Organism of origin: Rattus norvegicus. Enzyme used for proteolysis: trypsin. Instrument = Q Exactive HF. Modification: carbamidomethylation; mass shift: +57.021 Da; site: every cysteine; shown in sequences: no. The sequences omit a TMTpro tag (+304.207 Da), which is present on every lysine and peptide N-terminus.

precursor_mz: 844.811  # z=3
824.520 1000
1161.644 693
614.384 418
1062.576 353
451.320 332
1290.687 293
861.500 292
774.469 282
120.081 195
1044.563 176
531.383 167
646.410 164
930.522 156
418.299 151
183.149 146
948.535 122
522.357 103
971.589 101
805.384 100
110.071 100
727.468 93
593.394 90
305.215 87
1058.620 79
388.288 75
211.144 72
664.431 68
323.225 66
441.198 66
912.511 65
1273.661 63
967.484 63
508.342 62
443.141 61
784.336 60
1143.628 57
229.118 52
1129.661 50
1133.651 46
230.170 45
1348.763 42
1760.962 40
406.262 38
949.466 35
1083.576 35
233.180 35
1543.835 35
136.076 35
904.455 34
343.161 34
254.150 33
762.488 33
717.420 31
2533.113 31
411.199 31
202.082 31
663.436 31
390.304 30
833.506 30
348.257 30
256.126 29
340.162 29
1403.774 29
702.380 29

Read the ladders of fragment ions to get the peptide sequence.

The precursor at m/z 844.811 with charge 3+ has a neutral mass of 2531.411 Da.

In the y series, reading runs from the C-terminus and begins at water plus a proton (19.018):
y1 451.320: +432.302 = K(+304.21)
y2 614.384: +163.064 = Y
y3 727.468: +113.084 = L/I
y4 824.520: +97.052 = P
y5 971.589: +147.069 = F
y6 1058.620: +87.031 = S
y7 1129.661: +71.041 = A
End of the y ladder to MH+: 1402.76 = an unresolved gap

b series | from N-terminus | start H+ (1.007):
b1 418.299: +417.292 = L/I with the terminal +304.21
b2 531.383: +113.084 = L/I
b3 646.410: +115.027 = D
b4 774.469: +128.059 = Q
b5 861.500: +87.031 = S
b6 948.535: +87.035 = S
b7 1062.576: +114.041 = N
b8 1161.644: +99.068 = V
b9 1290.687: +129.043 = E
b10 1403.774: +113.087 = L/I

It matches IIDQSSNVEIASFPIYK, which is 2531.413 Da by calculation. The masses do not tell L from I, so that choice is not read from the ladders.

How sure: firm
Peak identities:
mz,ion
120.081,imm F
136.076,imm Y
183.149,internal-PI-CO
202.082,internal-SN
211.144,internal-PI
229.118,internal-ID
305.215,intact tag
343.161,internal-NVE
390.304,a1
418.299,b1
451.320,y1
531.383,b2
614.384,y2
646.410,b3
727.468,y3
774.469,b4
824.520,y4
833.506,a5
861.500,b5
930.522,b6-H2O
948.535,b6
971.589,y5
1044.563,b7-H2O
1058.620,y6
1062.576,b7
1129.661,y7
1133.651,a8
1143.628,b8-H2O
1161.644,b8
1273.661,b9-NH3
1290.687,b9
1403.774,b10
1543.835,b12-H2O